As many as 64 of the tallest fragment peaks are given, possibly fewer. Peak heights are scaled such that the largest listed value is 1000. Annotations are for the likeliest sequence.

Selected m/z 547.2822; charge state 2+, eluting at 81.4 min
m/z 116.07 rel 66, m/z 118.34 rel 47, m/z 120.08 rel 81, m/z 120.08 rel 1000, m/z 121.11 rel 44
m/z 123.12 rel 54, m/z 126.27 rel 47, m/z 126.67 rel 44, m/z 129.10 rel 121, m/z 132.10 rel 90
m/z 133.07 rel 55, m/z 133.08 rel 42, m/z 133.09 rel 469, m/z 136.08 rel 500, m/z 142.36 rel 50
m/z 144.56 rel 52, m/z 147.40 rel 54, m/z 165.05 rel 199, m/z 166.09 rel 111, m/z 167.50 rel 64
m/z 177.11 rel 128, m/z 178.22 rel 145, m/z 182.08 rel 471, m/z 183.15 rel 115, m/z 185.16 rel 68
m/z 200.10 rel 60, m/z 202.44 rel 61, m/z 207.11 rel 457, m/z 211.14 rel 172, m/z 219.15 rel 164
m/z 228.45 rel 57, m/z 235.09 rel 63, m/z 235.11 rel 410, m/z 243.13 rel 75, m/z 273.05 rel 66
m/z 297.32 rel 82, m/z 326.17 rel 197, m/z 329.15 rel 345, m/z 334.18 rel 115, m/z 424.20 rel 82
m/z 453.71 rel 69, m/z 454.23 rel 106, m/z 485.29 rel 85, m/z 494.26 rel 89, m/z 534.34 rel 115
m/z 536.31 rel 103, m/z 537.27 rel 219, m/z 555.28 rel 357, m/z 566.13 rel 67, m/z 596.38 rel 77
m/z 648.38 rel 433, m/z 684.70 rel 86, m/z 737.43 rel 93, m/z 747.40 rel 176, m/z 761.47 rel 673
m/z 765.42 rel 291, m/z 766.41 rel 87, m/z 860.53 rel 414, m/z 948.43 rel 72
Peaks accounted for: 120.08 is imm(F) | 136.08 is imm(Y) | 182.08 is y1 | 555.28 is b5 | 329.15 is y2 | 765.42 is b7 | 537.27 is b5-H2O | 326.17 is b3 | 747.40 is b7-H2O | 211.14 is b2 | 183.15 is a2 | 454.23 is b4
Leading candidate: PLDQTPLFY [99%]
PTMs: none
Error: +0.6 ppm
Matched intensity: 39%
Backbone bonds with an ion: 6 of 8
Protein match: E3 ubiquitin-protein ligase MARCHF6 (MARCHF6, O60337)
Location: 750-758
Measured neutral mass: 1092.550 Da
Order taken from the database: P1-L2, P6-L7

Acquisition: The sample material stems from Homo sapiens. There was no protease digestion in this experiment. Which instrument and fragmentation? Orbitrap Fusion Lumos and HCD.